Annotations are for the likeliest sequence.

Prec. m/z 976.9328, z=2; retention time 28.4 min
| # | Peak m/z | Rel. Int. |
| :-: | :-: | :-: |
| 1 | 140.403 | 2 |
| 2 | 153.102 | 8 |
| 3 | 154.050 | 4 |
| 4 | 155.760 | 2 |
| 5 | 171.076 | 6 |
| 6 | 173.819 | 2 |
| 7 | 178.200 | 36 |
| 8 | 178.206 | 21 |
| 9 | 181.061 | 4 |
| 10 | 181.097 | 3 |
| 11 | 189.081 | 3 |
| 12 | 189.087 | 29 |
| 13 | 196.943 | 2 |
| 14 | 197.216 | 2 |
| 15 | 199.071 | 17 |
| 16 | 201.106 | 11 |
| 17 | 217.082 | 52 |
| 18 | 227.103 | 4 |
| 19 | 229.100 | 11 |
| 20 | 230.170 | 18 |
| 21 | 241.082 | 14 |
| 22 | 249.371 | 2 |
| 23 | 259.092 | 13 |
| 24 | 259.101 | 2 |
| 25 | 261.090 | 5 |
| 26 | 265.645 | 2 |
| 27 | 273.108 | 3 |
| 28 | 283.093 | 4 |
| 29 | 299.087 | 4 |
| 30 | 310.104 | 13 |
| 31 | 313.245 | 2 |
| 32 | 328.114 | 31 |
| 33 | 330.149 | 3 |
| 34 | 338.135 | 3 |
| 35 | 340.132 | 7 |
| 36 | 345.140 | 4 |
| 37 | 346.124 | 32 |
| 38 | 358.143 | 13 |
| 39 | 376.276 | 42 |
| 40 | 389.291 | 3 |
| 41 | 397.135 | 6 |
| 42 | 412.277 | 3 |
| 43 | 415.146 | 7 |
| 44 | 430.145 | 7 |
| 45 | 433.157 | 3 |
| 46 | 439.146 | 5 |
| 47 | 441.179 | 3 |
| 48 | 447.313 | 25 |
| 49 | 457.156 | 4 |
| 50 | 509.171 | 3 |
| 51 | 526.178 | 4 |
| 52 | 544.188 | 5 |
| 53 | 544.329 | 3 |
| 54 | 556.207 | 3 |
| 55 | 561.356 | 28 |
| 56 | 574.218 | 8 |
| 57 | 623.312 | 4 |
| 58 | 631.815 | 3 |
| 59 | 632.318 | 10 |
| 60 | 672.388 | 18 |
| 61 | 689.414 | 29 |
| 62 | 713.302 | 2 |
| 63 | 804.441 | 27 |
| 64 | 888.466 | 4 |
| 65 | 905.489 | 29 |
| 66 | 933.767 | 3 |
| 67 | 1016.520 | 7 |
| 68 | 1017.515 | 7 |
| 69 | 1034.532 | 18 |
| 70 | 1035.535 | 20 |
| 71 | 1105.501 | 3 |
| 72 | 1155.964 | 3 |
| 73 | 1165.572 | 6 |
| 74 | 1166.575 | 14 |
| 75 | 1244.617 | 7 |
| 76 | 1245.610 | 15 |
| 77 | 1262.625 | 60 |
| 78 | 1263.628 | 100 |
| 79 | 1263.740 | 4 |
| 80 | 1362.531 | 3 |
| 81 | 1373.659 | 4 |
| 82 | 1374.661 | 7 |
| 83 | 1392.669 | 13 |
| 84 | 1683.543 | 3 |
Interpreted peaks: 376.276 y1 +K[TMT6plex] | 447.313 y2 +A | 561.356 y3 +N | 689.414 y4 +Q | 804.441 y5 +D | 905.489 y6 +T | 1034.532 y7 +E | 1165.572 y8 +M | 1262.625 y9 +P | 631.815 y9++ | 217.082 b2 +SE | 346.124 b3 +E | 433.157 b4 +S | 544.329 y3-NH3 | 672.388 y4-NH3 | 888.466 y6-NH3 | 1016.520 y7-H2O | 1244.617 y9-H2O | 1373.659 y10-H2O | 199.071 b2-H2O | 328.114 b3-H2O | 415.146 b4-H2O | 544.188 b5-H2O | 189.087 a2 | 201.106 int. PM-CO | 227.103 int. EP | 229.100 int. PM | 241.082 int. EE-H2O | 259.092 int. EE | 261.090 int. ME | 340.132 int. EPM-H2O | 345.140 int. TDQ | 358.143 int. EPM | 574.218 int. PMETD | 230.170 whole tag | 1017.515 y7-H2O isotope | 1035.535 y7 isotope
Proposed sequence: SEESEEPMETDQNAK[TMT6plex] 99%
PTMs: a TMT 6/10/11-plex tag on K15 | Molecular formula: C75[13C]4H126N19[15N]O35S | Explained intensity: 64% | Backbone bonds with an ion: 12 of 14 | Precursor neutral mass: 1951.851 Da

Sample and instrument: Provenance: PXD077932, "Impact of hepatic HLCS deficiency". Species of origin: Mus musculus. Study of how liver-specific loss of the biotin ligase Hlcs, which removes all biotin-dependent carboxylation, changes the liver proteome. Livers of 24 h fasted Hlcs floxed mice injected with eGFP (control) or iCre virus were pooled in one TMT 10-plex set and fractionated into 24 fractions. Sample conditions: run type: fraction series; material: liver; genotype: Hlcs floxed; time: 24 h fasted; tmt mix: eGFP-injected control and iCre-injected Hlcs liver knockout; fraction: 6. Digestion enzyme: trypsin. These are HCD spectra acquired on Orbitrap Fusion Lumos.